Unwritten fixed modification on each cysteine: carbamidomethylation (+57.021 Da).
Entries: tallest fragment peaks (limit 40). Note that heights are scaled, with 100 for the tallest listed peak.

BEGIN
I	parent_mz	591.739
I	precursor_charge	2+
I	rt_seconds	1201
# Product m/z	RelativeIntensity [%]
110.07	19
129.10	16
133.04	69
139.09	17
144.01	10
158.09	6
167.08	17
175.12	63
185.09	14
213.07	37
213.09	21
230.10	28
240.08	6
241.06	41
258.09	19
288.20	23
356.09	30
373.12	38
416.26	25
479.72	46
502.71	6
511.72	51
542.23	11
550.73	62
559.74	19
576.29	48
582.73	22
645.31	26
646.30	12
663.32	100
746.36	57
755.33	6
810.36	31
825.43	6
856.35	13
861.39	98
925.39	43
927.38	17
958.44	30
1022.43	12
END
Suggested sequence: CPDM[Oxidation]SCQLR
Probability: 99%
PTMs: oxidation on M4 | Molecular formula: C44H75N15O17S3 | Calculated monoisotopic mass: 1181.4627 Da | Protein: Ig-like domain-containing protein (DPMN_123810, A0A9D4GV61) | Taxon: Dreissena polymorpha | Neutral mass: 1181.463 Da
Assigned peaks: y5 (663.32), y7-CH4SO (861.39), a1 (133.04), y1 (175.12), y6-CH4SO (746.36), y8²⁺ (511.72), y4 (576.29), y8-CH4SO²⁺ (479.72), y7 (925.39), b3 (373.12), y6 (810.36), y8-CH4SO (958.44), a2 (230.10), y5-H2O (645.31), y3 (416.26), y2 (288.20), parent-H2O²⁺ (582.73), internal PD (213.09), parent-CH4SO²⁺ (559.74), b2 (258.09), internal PD-CO (185.09), y8 (1022.43), y5-NH3 (646.30), y8-H2O²⁺ (502.71), y1-NH3 (158.09), b2-H2O (240.08)

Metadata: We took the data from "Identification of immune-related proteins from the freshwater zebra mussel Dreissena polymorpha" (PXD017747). The sample was prepared from Dreissena polymorpha. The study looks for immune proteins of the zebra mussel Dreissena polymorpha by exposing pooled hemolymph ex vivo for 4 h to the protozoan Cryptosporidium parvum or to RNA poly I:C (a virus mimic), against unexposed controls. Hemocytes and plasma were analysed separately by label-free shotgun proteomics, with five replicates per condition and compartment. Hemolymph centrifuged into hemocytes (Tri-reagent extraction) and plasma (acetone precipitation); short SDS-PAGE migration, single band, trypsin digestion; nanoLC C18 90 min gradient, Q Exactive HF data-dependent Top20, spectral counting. The peptides result from digestion with trypsin. The experiment used Q Exactive HF as its mass spectrometer.